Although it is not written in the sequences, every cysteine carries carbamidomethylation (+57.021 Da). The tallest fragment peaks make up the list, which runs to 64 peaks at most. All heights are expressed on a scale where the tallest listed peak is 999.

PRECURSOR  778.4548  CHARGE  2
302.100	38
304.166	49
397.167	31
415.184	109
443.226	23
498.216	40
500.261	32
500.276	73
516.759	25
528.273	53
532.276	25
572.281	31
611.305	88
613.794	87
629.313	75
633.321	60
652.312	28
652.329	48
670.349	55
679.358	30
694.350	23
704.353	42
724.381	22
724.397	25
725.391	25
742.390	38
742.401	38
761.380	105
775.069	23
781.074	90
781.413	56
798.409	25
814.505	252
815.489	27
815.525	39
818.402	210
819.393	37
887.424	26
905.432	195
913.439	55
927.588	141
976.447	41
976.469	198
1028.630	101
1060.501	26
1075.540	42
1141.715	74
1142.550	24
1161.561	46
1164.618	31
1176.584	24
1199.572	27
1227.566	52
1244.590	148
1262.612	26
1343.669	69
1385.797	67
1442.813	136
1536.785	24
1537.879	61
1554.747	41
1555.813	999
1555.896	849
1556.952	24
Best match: IGDEITLPLESIKK [90%]
Elemental formula: C70H122N16O23
Error: +5.2 ppm
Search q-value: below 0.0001
Explained peaks:
mz,ion
302.100,internal GDE
397.167,b4-18
415.184,b4
500.276,a5
528.273,b5
611.305,b6-18
629.313,b6
724.381,b7-18
742.401,b7
814.505,y7
927.588,y8
1028.630,y9
1141.715,y10
1385.797,y12
1442.813,y13
1555.896,prec

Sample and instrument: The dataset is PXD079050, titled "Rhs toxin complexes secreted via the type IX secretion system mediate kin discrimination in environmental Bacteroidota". Derived from Chryseobacterium nematophagum. The sample: material: culture supernatant (secreted proteins); genotype: wild type; time: overnight culture; extract: TCA precipitation. enzyme=trypsin. The mass spectrometer was timsTOF HT.